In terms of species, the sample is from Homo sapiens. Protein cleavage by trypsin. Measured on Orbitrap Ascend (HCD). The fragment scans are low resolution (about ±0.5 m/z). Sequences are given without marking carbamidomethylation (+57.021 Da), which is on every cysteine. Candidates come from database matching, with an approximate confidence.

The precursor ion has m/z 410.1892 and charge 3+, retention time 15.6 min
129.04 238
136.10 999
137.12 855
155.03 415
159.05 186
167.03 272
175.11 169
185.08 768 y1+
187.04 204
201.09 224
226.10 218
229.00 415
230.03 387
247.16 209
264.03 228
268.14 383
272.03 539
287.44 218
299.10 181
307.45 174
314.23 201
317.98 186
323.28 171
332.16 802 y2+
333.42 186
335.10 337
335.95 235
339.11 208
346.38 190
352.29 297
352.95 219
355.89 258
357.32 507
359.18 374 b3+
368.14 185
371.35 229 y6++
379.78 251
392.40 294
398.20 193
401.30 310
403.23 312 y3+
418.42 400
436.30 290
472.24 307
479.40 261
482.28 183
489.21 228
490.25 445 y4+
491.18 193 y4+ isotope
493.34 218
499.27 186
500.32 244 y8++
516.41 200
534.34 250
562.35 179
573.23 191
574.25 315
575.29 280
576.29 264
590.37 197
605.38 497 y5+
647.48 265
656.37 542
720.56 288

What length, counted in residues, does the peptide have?
Length: 10 residues.

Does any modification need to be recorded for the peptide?
Yes - a heavy SILAC label on K5 and a heavy SILAC label on R10.

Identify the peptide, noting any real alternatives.
- DNEEK(+8.01)DSAFR(+10.01) [99%]

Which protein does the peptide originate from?
Transportin-1 (TNPO1, Q92973), residues 814 to 823 (shared; other genes: 1).

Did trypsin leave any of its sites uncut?
The peptide contains none.

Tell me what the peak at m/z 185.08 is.
The peak at m/z 185.08 belongs to y1+, i.e. the last residue (R), charge 1+.